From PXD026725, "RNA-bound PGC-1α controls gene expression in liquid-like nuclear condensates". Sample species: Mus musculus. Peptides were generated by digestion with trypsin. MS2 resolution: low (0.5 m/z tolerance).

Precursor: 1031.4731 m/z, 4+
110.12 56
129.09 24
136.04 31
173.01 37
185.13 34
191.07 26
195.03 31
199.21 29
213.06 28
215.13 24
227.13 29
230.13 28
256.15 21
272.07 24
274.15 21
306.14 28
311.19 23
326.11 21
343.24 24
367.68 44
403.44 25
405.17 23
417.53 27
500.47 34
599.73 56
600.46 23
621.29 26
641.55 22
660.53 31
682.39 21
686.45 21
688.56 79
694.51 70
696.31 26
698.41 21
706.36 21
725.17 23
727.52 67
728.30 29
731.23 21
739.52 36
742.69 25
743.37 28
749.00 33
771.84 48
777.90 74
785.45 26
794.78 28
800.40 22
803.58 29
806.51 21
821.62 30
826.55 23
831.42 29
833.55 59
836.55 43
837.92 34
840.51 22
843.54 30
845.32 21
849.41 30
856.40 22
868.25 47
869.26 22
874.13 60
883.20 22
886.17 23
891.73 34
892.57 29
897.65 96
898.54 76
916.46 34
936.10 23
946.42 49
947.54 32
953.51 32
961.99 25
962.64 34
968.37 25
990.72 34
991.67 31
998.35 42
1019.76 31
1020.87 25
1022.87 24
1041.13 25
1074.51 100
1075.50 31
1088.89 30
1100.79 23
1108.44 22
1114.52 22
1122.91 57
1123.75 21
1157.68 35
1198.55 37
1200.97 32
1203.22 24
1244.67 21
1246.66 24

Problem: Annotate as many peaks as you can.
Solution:
| m/z | ion |
|---|---|
| 110.12 | immonium H |
| 136.04 | immonium Y |
| 191.07 | y2 |
| 195.03 | b2 |
| 199.21 | b4^2+ |
| 306.14 | y3 |
| 311.19 | b6^2+ |
| 367.68 | b7^2+ |
| 405.17 | y4 |
| 417.53 | b8^2+ |
| 599.73 | b11^2+ |
| 621.29 | b6 |
| 694.51 | b19^3+ |
| 706.36 | a7 |
| 727.52 | b13^2+ |
| 749.00 | b20^3+ |
| 777.90 | b21^3+ |
| 833.55 | b8 |
| 840.51 | b15^2+ |
| 946.42 | b9 |
| 947.54 | b9 isotope |
| 961.99 | b17^2+ |
| 990.72 | b18^2+ |
| 1041.13 | b19^2+ |
| 1122.91 | b20^2+ |
| 1198.55 | b11 |

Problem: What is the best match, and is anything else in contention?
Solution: {"HGTTHSLVIHDVRPEDQGTYSC[+57.0215]QAGQDSADTQLLVDGD": "high"}

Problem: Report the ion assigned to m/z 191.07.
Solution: m/z 191.07, ion y2, the last 2 residues (GD), charge 1+.